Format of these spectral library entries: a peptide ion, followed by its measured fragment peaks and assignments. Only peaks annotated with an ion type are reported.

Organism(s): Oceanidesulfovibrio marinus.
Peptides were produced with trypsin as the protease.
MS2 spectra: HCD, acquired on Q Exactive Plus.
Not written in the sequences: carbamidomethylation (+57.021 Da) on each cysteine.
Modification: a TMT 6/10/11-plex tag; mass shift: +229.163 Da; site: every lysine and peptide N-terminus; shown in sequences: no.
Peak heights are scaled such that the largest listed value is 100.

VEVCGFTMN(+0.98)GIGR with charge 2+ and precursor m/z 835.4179
158.092 : 4 [y1-NH3]
175.119 : 15 [y1]
215.114 : 5 [y2-NH3]
230.170 : 56 [tag ion]
301.243 : 21 [a1]
329.238 : 49 [b1]
402.245 : 100 [y4]
458.280 : 17 [b2]
517.272 : 12 [y5]
557.349 : 9 [b3]
717.378 : 4 [b4]
826.417 : 8 [prec-H2O++]
921.472 : 5 [b6]
1022.518 : 4 [b7]
1212.541 : 4 [y11]
1268.584 : 22 [b9]
1341.593 : 5 [y12]
Match confidence: secure, 99%

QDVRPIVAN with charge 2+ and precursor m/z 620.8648
133.061 : 7 [y1]
183.149 : 7 [internal PI-CO]
187.071 : 3 [y2-NH3]
204.097 : 6 [y2]
211.144 : 3 [internal PI]
230.170 : 27 [tag ion]
310.211 : 3 [internal PIV]
358.227 : 8 [b1]
364.715 : 5 [b4++]
404.728 : 7 [b5-NH3++]
469.784 : 3 [b6++]
473.255 : 51 [b2]
519.319 : 8 [b7++]
554.837 : 15 [b8++]
611.852 : 5 [prec-H2O++]
612.350 : 100 [prec-NH3++]
711.399 : 10 [b4-NH3]
751.448 : 11 [y7-NH3]
768.472 : 24 [y7]
921.533 : 5 [b6-NH3]
Match confidence: secure, 99%